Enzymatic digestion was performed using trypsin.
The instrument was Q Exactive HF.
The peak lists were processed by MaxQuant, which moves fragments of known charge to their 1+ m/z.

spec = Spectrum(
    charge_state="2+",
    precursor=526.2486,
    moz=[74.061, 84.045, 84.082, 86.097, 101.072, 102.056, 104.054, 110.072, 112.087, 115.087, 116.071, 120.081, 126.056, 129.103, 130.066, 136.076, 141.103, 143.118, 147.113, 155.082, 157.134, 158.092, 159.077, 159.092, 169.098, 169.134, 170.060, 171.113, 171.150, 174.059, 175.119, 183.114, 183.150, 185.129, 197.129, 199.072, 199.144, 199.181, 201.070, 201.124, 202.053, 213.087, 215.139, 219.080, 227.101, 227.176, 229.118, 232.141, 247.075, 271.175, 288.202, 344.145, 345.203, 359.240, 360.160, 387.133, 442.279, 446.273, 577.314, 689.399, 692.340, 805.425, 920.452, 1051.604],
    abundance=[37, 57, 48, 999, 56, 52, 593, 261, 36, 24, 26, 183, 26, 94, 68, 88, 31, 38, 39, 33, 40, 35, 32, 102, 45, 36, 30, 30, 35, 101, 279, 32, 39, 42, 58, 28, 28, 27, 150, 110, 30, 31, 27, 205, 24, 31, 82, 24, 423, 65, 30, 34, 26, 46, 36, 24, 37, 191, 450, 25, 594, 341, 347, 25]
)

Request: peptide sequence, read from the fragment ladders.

The precursor ion (m/z 526.2486, charge 2+) has a neutral mass of 1050.483 Da.

We read the y series from the C-terminus, starting from water plus a proton (19.018):
y1 175.119: +156.101 = R
y2 288.202: +113.083 = L/I
y3 359.240: +71.038 = A
y4 446.273: +87.033 = S
y5 577.314: +131.041 = M
y6 692.340: +115.026 = D
y7 805.425: +113.085 = L/I
y8 920.452: +115.027 = D
From the end of the y ladder to the whole peptide (MH+): 131.04 = M

b fragments, read from the N-terminus, starting with one proton (1.007):
b2 247.075: +246.068 = possibly D + M (order not shown)
b3 360.160: +113.085 = L/I

The matched peptide is MDIDMSALR, calculated mass 1050.484 Da. The mass differences alone cannot distinguish L from I.

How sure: 0.99
Explained peaks:
175.12,y(1)
288.20,y(2)
359.24,y(3)
446.27,y(4)
577.31,y(5)
692.34,y(6)
805.43,y(7)
920.45,y(8)
247.08,b(2)
360.16,b(3)
158.09,y(1)-NH3
271.18,y(2)-NH3
219.08,a(2)
157.13,internal AL-CO
159.08,internal SA
185.13,internal AL
201.12,internal DI-CO
229.12,internal DI
344.15,internal DID
86.10,imm L/I
104.05,imm M
112.09,imm R-NH3